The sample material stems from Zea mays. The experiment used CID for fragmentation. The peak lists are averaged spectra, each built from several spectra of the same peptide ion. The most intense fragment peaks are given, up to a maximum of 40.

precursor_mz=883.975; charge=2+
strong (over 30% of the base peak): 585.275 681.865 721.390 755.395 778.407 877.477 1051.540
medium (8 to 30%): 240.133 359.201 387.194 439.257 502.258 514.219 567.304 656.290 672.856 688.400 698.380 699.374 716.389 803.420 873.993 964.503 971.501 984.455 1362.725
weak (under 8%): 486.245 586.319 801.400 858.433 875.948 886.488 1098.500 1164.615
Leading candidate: GLSFPTISSVGPNAAVIH (0.99)
Modified residues: none
Monoisotopic mass: 1765.9363 Da
Bond coverage: 10 of 17
Order taken from the database: G1-S3, P12-A14, A15-H18
Fragment matches: 439.257 y4+, 721.390 y7+ +PNA, 778.407 y8+ +G, 877.477 y9+ +V, 964.503 y10+ +S, 1051.540 y11+ +S, 1164.615 y12+ +I, 1362.725 y14+ +PT, 681.865 y14++, 755.395 y15++ +F, 502.258 b5+, 716.389 b7+ +TI, 803.420 b8+ +S, 672.856 y14-H2O++, 240.133 b3-H2O+, 387.194 b4-H2O+, 698.380 b7-H2O+, 971.501 b10-H2O+, 688.400 a7+, 486.245 internal PTISS, 699.374 b7-H2O+ iso1